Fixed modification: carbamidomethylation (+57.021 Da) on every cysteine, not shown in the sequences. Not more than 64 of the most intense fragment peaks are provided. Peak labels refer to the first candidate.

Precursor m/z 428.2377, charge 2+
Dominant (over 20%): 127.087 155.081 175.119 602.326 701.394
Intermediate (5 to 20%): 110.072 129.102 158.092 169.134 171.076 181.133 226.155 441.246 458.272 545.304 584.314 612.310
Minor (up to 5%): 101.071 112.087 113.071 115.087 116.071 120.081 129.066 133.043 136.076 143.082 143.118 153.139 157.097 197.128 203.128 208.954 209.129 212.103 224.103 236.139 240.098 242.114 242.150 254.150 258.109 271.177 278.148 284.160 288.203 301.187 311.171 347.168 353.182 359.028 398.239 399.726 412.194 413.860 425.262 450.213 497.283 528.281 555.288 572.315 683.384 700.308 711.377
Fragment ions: 175.119: y1 +R; 288.203: y2 +L; 458.272: y4 +P[+15.9949]G; 545.304: y5 +S; 602.326: y6 +G; 701.394: y7 +V; 399.726: y8(2+) +P; 155.081: b2 +GP; 254.150: b3 +V; 311.171: b4 +G; 158.092: y1-NH3; 271.177: y2-NH3; 441.246: y4-NH3; 528.281: y5-NH3; 584.314: y6-H2O; 683.384: y7-H2O; 236.139: b3-H2O; 127.087: a2; 226.155: a3; 129.102: int VG-CO; 143.082: int P[+15.9949]G-CO; 157.097: int VG; 169.134: int PV-CO; 171.076: int P[+15.9949]G; 197.128: int PV; 240.098: int GSP[+15.9949]-H2O; 258.109: int GSP[+15.9949]; 284.160: int P[+15.9949]GL; 112.087: R-NH3 immonium
Candidate: GPVGSP[+15.9949]GLR
Probability correct: 75%
Other candidates: none found

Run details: Sampled organism(s): Equus caballus. The proteins were cleaved with trypsin. Source instrument: Q Exactive.